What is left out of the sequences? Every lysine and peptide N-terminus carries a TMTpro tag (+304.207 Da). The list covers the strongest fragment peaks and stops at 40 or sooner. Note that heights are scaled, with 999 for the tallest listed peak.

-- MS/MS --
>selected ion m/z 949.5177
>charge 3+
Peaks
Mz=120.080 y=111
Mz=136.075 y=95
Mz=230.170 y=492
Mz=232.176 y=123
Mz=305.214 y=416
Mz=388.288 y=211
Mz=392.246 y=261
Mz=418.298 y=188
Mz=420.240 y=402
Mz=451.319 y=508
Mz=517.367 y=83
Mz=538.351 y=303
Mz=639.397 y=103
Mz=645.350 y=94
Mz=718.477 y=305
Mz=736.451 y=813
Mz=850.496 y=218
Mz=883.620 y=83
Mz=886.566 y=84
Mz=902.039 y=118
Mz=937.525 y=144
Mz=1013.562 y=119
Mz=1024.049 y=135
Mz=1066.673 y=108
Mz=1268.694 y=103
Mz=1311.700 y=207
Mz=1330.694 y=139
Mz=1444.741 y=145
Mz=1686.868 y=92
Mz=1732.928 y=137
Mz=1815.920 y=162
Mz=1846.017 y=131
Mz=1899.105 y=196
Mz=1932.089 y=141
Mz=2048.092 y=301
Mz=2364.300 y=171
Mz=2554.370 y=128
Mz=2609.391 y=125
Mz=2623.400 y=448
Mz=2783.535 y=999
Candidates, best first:
* DM[Oxidation]AAFNERPIIFALSNPTSK, probable, 90%
Modifications: oxidation on M2
Calculated monoisotopic mass: 2845.5293 Da
Backbone bonds with an ion: 7 of 19
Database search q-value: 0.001
Measured neutral mass: 2845.531 Da
Interpreted peaks: 120.080 Imm-F, 305.214 intact tag, 392.246 a1, 420.240 b1, 451.319 y1, 538.351 y2, 639.397 y3, 645.350 b4-CH4SO, 736.451 y4, 850.496 y5, 937.525 y6, 1732.928 b13-CH4SO, 1846.017 b14-CH4SO

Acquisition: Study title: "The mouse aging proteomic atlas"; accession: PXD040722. The sample was sourced from Mus musculus. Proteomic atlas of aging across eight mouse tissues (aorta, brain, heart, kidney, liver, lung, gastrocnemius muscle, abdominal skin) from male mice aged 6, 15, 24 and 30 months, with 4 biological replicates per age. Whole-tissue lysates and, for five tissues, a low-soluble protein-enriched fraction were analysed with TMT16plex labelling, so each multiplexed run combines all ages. Sample details: strain: C57BL/6J; genotype: wild type; mixed in run: ages 6, 15, 24 and 30 months. Cleaved with trypsin. MS/MS acquired on Orbitrap Fusion Lumos.